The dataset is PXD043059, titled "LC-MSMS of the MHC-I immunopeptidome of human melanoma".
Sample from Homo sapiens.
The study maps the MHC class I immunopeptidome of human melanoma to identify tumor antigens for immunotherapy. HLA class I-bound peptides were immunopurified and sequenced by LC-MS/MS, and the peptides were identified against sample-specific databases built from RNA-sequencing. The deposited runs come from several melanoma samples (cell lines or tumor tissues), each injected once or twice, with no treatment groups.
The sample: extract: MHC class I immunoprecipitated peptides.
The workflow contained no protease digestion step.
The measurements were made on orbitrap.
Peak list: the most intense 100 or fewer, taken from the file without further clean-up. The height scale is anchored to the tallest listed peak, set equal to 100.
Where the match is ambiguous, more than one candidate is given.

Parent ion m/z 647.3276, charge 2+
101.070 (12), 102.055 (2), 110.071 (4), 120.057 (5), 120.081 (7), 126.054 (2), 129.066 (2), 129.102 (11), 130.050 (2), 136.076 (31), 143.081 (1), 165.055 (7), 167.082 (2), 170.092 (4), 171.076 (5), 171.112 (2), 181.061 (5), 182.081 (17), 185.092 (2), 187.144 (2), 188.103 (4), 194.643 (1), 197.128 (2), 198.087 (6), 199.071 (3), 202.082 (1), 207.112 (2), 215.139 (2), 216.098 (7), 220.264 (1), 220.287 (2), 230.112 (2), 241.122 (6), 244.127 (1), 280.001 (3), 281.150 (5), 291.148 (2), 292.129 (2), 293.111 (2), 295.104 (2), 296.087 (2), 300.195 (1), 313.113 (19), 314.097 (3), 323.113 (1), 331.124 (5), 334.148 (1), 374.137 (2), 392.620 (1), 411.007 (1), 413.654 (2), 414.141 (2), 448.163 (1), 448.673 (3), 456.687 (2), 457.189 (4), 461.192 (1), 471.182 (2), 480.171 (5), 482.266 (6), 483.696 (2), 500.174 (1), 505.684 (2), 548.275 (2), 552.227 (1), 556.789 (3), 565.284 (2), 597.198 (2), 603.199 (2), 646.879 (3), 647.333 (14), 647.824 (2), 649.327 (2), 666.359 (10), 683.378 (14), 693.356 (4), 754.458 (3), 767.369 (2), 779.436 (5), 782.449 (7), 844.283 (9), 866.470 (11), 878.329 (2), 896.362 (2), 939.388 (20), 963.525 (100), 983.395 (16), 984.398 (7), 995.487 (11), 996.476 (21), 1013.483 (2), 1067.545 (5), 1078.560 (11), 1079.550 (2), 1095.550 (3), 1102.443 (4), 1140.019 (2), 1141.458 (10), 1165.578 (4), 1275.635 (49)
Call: QSDPSIRTQVY
ID confidence: 0.99
Alternative assignments: none
Molecular formula: C55H88N16O20
Theoretical neutral mass: 1292.6361 Da
Explained intensity: 52%
Bonds covered: 8 of 10
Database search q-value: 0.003
Protein match: Probable ribonuclease ZC3H12C (ZC3H12C, Q9C0D7)
Location: 490-500
Organism: Homo sapiens
Precursor neutral mass: 1292.641 Da
Order taken from the database: R7-Q9
Assigned peaks: 101.070: a1 | 136.076: Y immonium | 167.082: internal PS-H2O | 182.081: y1 | 185.092: internal PS | 188.103: a2 | 198.087: b2-H2O | 199.071: b2-NH3 | 216.098: b2 | 230.112: internal TQ | 281.150: y2 | 313.113: b3-H2O | 314.097: b3-NH3 | 331.124: b3 | 482.266: y8 2+ | 548.275: b10-NH3 2+ | 556.789: b10 2+ | 649.327: y5-NH3 | 666.359: y5 | 683.378: internal PSIRTQ | 767.369: b7-NH3 | 779.436: y6 | 866.470: y7 | 963.525: y8 | 995.487: b9-H2O | 996.476: b9-NH3 | 1013.483: b9 | 1078.560: y9 | 1095.550: b10-NH3 | 1165.578: y10